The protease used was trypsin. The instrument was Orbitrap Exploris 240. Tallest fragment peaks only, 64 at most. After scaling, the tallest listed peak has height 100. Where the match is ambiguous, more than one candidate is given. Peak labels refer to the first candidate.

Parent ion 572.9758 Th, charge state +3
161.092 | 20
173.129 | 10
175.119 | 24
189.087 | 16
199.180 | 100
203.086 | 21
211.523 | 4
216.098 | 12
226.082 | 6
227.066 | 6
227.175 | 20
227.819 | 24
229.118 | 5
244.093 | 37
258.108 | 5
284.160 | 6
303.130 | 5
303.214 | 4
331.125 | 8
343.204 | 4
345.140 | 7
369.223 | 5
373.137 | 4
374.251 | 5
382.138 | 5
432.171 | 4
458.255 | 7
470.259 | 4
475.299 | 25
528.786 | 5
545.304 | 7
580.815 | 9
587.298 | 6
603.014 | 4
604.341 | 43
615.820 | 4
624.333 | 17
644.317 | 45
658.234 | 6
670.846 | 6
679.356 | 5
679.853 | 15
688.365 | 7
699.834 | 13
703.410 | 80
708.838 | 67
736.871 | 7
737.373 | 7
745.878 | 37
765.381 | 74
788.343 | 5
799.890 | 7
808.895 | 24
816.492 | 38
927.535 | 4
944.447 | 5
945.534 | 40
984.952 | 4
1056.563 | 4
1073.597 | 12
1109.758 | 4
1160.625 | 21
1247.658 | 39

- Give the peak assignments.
    175.119 y1+
  303.214 y2+
  374.251 y3+
  475.299 y4+
  604.341 y5+
  703.410 y6+
  816.492 y7+
  945.534 y8+
  1073.597 y9+
  1160.625 y10+
  580.815 y10++
  1247.658 y11+
  624.333 y11++
  688.365 y12++
  745.878 y13++
  227.175 b2+
  470.259 b4+
  343.204 y6-H2O++
  1056.563 y9-NH3+
  528.786 y9-NH3++
  615.820 y11-NH3++
  679.356 y12-H2O++
  679.853 y12-NH3++
  736.871 y13-H2O++
  199.180 a2+
  216.098 QS internal
  229.118 ID internal
  244.093 DQ internal
  258.108 QE internal
  303.130 QSS internal
  331.125 DQS internal
  345.140 SQE internal
  432.171 SSQE internal
  737.373 y13-H2O++ M+1

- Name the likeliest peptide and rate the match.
  LIDQSSQEIVETAKR
Estimated confidence: 99%

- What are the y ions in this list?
  y1, y2, y3, y4, y5, y6, y7, y8, y9, y10, y11, y12 and y13.

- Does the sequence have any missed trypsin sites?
  1 left uncut: after K14.